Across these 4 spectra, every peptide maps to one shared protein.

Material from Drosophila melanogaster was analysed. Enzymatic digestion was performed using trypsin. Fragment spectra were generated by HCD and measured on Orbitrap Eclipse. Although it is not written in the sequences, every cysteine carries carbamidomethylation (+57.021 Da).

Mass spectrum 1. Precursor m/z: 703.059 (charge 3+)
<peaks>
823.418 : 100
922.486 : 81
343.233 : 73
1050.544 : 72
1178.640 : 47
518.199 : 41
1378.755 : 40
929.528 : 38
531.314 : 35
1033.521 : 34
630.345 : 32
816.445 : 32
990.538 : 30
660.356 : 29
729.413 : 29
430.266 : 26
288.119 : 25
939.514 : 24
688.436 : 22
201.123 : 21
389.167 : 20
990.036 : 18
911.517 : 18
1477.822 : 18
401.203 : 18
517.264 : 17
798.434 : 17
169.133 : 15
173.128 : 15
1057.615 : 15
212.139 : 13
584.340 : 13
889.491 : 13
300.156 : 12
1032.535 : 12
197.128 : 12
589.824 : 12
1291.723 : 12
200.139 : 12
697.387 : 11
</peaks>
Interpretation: KTTGEIVSIKQVYETSPVK, probability 99%
Assignments:
169.133	internal PV-CO
173.128	internal SI-CO
197.128	internal PV
201.123	internal SI
212.139	b2-H2O
288.119	internal TGE
300.156	internal GEI
343.233	y3
389.167	internal TTGE
401.203	internal TGEI
430.266	y4
517.264	b5
531.314	y5
584.340	b11-H2O 2+
589.824	y10 2+
630.345	b6
660.356	y6
697.387	precursor-NH3 3+
729.413	b7
798.434	b8-H2O
816.445	b8
823.418	y7
911.517	b9-H2O
922.486	y8
929.528	b9
939.514	y17 2+
990.036	y18 2+
990.538	y18 2+ isotope
1032.535	y9-H2O
1033.521	y9-NH3
1050.544	y9
1057.615	b10
1178.640	y10
1291.723	y11
1378.755	y12
1477.822	y13

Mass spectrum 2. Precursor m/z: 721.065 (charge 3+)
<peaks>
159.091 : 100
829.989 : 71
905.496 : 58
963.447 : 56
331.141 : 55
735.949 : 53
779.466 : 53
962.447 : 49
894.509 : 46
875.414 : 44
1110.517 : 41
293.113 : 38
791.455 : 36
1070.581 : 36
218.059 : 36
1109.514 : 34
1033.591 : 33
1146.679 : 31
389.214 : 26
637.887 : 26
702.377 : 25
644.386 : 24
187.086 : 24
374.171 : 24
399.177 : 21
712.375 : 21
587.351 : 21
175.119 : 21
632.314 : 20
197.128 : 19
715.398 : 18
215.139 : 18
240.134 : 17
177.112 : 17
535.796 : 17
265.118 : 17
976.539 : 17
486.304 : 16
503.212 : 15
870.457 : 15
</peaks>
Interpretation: [Gln->pyro-Glu]-QVYETSPVKIKNFGIWLR, probability 99%
Assignments:
159.091	Imm-W
175.119	y1
197.128	internal PV
265.118	internal YE-CO
293.113	internal YE
374.171	b3
503.212	b4
637.887	y10 2+
644.386	y5
735.949	y12 2+
779.466	y13 2+
791.455	y6
829.989	y14 2+
894.509	y15 2+
905.496	y7
1033.591	y8
1146.679	y9
Probable co-eluting peptide: SGWFSGWGWGGGAK, charge 2, m/z 720.33; its peaks: b3 331.141, y5 389.214, y7 632.314, y9 875.414, y10 962.447, y11 1109.514

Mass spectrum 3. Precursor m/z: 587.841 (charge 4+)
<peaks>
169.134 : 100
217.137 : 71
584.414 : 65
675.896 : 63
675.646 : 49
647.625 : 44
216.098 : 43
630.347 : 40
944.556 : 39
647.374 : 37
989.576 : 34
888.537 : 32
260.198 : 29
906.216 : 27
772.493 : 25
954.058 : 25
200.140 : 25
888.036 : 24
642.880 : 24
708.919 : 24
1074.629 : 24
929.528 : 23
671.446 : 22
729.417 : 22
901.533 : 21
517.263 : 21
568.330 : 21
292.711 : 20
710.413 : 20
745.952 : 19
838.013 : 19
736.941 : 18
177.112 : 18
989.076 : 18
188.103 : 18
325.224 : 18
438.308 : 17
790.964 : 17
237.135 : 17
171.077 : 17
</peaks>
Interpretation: KTTGEIVSIKQVYETSPVKIK, probability 99%
Assignments:
260.198	y2
292.711	y5 2+
325.224	internal PVK
438.308	internal PVKI
517.263	b5
584.414	y5
630.347	b6
642.880	b12 2+
671.446	y6
710.413	y12 2+
729.417	b7
772.493	y7
901.533	y8
929.528	b9

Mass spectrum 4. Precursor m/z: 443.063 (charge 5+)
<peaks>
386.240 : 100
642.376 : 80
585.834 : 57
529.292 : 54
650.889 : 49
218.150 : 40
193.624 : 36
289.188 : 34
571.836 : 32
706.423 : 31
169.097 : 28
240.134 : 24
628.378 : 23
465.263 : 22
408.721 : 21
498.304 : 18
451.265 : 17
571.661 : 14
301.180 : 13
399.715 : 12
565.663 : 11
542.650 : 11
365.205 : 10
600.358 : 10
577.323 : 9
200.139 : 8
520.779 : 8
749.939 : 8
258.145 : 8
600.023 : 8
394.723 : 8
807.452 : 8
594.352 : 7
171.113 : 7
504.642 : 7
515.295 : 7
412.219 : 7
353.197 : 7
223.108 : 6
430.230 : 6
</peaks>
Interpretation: HRARAHSIQIIKVDSIPAAK, probability 99%
Assignments:
169.097	internal PA
193.624	y4 2+
200.139	y2-H2O
218.150	y2
240.134	internal PAA
289.188	y3
353.197	b9 3+
365.205	b3
386.240	y4
399.715	b7-H2O 2+
408.721	b7 2+
430.230	internal KVDS
465.263	b8 2+
520.779	b9-NH3 2+
529.292	b9 2+
542.650	b14 3+
571.661	b15 3+
577.323	b10-NH3 2+
585.834	b10 2+
642.376	b11 2+
706.423	b12 2+

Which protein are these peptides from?
Large ribosomal subunit protein eL20 (RpL18A, P41093).

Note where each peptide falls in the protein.
KTTGEIVSIKQVYETSPVK (56-74), KTTGEIVSIKQVYETSPVKIK (56-76), QVYETSPVKIKNFGIWLR (66-83), HRARAHSIQIIKVDSIPAAK (117-136).

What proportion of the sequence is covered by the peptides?
Coverage: 48 of 177 residues, 27%.